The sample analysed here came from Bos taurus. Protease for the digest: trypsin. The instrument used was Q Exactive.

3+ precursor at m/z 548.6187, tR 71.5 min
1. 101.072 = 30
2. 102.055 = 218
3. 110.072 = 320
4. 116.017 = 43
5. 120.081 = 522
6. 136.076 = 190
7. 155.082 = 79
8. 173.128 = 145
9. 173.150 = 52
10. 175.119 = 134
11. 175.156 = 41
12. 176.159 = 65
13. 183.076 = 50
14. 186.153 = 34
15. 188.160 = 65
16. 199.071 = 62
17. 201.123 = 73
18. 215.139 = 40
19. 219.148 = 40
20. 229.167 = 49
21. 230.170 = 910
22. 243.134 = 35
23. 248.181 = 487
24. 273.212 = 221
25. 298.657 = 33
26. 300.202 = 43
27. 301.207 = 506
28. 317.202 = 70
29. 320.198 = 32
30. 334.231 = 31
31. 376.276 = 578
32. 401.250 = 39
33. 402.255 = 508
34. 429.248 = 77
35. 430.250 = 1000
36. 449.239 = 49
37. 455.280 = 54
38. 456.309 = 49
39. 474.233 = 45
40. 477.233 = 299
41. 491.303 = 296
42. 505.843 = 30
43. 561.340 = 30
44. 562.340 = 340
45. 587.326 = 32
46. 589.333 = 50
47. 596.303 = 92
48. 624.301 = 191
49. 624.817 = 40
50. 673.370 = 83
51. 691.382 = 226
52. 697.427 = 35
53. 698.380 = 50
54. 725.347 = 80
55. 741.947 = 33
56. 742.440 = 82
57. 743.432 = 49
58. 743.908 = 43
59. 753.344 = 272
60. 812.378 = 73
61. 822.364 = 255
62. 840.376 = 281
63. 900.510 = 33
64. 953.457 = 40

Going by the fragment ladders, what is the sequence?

The precursor sits at m/z 548.6187 with charge 3+, so the neutral mass is 1642.834 Da.

Here is the y series, read from the C-terminus and starting from water plus a proton (19.018):
y1 376.276: +357.258 = K(+229.16)
y2 491.303: +115.027 = D
y3 562.340: +71.037 = A
y4 691.382: +129.042 = E
What remains between the final y ion and the whole peptide (MH+)? 952.46 = a gap, not read here

b-ion series, N-terminus onward, starting at 1.007 (a proton):
b1 317.202: +316.195 = S with the terminal +229.16
b2 477.233: +160.031 = C(+57.02)
b3 624.301: +147.068 = F
b4 753.344: +129.043 = E
b5 840.376: +87.032 = S
b6 953.457: +113.081 = L/I

The peptide assignment is (tmt)-SC(cam)FESLEADK(tmt), for which the calculated mass is 1642.828 Da. The steps do not tell L from I, so the letters chosen there are not shown by the ladders.

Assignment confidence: confident
Peak identities:
- 102.06: immonium E
- 120.08: immonium F
- 230.17: whole tag
- 317.20: b1
- 376.28: y1
- 449.24: a2
- 477.23: b2
- 491.30: y2
- 562.34: y3
- 596.30: a3
- 624.30: b3
- 673.37: y4-H2O
- 691.38: y4
- 725.35: a4
- 753.34: b4
- 812.38: a5
- 822.36: b5-H2O
- 840.38: b5
- 953.46: b6